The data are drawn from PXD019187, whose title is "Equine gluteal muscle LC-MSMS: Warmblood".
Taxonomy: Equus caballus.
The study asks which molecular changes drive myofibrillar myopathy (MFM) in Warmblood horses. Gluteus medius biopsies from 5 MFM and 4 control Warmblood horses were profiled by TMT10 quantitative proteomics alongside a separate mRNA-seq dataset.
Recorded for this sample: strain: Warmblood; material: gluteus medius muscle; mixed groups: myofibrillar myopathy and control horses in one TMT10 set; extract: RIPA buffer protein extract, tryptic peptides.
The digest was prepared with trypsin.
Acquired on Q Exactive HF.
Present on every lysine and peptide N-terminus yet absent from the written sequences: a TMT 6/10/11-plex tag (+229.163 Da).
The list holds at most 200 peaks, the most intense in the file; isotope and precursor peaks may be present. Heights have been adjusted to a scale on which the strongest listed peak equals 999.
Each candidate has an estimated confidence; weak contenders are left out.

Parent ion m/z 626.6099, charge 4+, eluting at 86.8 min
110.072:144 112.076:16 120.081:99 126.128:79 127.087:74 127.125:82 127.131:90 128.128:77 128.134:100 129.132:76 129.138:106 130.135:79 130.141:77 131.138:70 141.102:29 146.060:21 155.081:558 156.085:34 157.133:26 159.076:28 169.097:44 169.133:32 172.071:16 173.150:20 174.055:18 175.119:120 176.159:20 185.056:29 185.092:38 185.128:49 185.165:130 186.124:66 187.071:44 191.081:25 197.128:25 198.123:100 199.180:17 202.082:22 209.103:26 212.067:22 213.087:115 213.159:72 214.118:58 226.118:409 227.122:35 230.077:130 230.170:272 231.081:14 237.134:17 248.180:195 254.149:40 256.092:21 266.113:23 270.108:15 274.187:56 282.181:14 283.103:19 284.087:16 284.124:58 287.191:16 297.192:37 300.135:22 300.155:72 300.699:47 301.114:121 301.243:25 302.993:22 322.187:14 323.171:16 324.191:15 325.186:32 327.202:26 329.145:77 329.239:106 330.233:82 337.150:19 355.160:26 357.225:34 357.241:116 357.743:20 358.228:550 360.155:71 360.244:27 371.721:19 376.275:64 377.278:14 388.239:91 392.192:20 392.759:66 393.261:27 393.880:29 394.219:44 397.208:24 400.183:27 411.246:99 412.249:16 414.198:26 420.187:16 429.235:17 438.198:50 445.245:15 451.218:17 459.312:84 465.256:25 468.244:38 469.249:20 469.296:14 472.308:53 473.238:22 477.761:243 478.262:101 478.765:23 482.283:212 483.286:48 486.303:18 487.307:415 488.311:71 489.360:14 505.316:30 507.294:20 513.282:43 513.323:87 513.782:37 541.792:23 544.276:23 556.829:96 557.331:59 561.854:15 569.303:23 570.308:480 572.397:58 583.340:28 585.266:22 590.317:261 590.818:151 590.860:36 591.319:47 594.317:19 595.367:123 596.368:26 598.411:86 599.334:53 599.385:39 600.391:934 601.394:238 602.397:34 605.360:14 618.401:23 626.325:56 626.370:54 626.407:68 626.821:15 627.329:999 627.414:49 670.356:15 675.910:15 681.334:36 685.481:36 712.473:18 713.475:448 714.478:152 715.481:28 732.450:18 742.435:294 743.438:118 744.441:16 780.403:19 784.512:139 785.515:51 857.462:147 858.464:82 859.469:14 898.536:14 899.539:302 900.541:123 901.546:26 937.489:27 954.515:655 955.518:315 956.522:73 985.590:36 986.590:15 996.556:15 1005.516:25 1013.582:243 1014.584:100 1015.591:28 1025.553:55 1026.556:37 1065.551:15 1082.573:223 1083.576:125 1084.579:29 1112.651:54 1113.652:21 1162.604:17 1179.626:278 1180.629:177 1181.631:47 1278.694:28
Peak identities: 175.119 -> y1 +R; 274.187 -> y2 +V; 411.246 -> y3 +H; 482.283 -> y4 +A; 595.367 -> y5 +L; 742.435 -> y6 +F; 371.721 -> y6 2+; 857.462 -> y7 +D; 429.235 -> y7 2+; 954.515 -> y8 +P; 477.761 -> y8 2+; 1025.553 -> y9 +A; 513.282 -> y9 2+; 1082.573 -> y10 +G; 541.792 -> y10 2+; 1179.626 -> y11 +P; 590.317 -> y11 2+; 393.880 -> y11 3+; 1278.694 -> y12 +V; 287.191 -> b1 +G; 388.239 -> b2 +T; 487.307 -> b3 +V; 600.391 -> b4 +L; 713.475 -> b5 +L; 784.512 -> b6 +A; 899.539 -> b7 +D; 1013.582 -> b8 +N; 1112.651 -> b9 +V; 394.219 -> y3-NH3; 465.256 -> y4-NH3; 937.489 -> y8-NH3; 1065.551 -> y10-NH3; 1162.604 -> y11-NH3; 469.296 -> b3-H2O; 996.556 -> b8-NH3; 360.244 -> a2; 459.312 -> a3; 572.397 -> a4; 685.481 -> a5; 985.590 -> a8; 127.087 -> internal-PG-CO; 141.102 -> internal-AP-CO; 155.081 -> internal-PG; 157.133 -> internal-LA-CO; 159.076 -> internal-AD-CO; 169.097 -> internal-AP; 169.133 -> internal-VP-CO; 185.092 -> internal-PD-CO; 185.128 -> internal-LA; 185.165 -> internal-VL-CO; 186.124 -> internal-NV-CO; 187.071 -> internal-AD; 197.128 -> internal-VP; 202.082 -> internal-DN-CO; 209.103 -> internal-AH; 213.087 -> internal-PD; 213.159 -> internal-VL; 214.118 -> internal-NV; 226.118 -> internal-PGA; 230.077 -> internal-DN; 237.134 -> internal-HV; 254.149 -> internal-VPG; 284.124 -> internal-APD; 300.155 -> internal-LAD; 301.114 -> internal-ADN; 322.187 -> internal-LAH; 323.171 -> internal-PGAP; 325.186 -> internal-VPGA; 327.202 -> internal-NVI; 329.145 -> internal-DNV; 360.155 -> internal-PDF; 400.183 -> internal-ADNV; 414.198 -> internal-LADN; 438.198 -> internal-PGAPD; 473.238 -> internal-PDFL; 544.276 -> internal-PDFLA; 585.266 -> internal-PGAPDF; 681.334 -> internal-PDFLAH; 110.072 -> immonium H; 120.081 -> immonium F; 230.170 -> whole tag; 126.128 -> reporter ion; 127.125 -> reporter ion; 127.131 -> reporter ion; 128.128 -> reporter ion; 128.134 -> reporter ion; 129.132 -> reporter ion; 129.138 -> reporter ion; 130.135 -> reporter ion; 130.141 -> reporter ion; 131.138 -> reporter ion; 156.085 -> internal-PG isotope; 227.122 -> internal-PGA isotope; 231.081 -> internal-DN isotope; 412.249 -> y3 isotope; 478.262 -> y8 2+ isotope; 478.765 -> y8 2+ 2nd isotope; 483.286 -> y4 isotope; 488.311 -> b3 isotope; 513.782 -> y9 2+ isotope; 590.818 -> y11 2+ isotope; 591.319 -> y11 2+ 2nd isotope; 596.368 -> y5 isotope; 601.394 -> b4 isotope; 602.397 -> b4 2nd isotope; 714.478 -> b5 isotope; 715.481 -> b5 2nd isotope; 743.438 -> y6 isotope; 744.441 -> y6 2nd isotope; 785.515 -> b6 isotope; 858.464 -> y7 isotope; 859.469 -> y7 2nd isotope; 900.541 -> b7 isotope; 901.546 -> b7 2nd isotope; 955.518 -> y8 isotope; 956.522 -> y8 2nd isotope; 986.590 -> a8 isotope; 1014.584 -> b8 isotope; 1015.591 -> b8 2nd isotope; 1026.556 -> y9 isotope; 1083.576 -> y10 isotope; 1084.579 -> y10 2nd isotope; 1113.652 -> b9 isotope; 1180.629 -> y11 isotope; 1181.631 -> y11 2nd isotope
Rank 1: GTVLLADNVIVPGAPDFLAHVR
Probability correct: 0.99
Modifications: only the fixed ones
Elemental formula: C112[13C]4H188N29[15N]O31
Calculated monoisotopic mass: 2502.4161 Da
Intensity explained: 73%
Backbone bonds with an ion: 21 of 21
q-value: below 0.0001
Observed mass: 2502.410 Da
Residues whose order the peaks leave open: none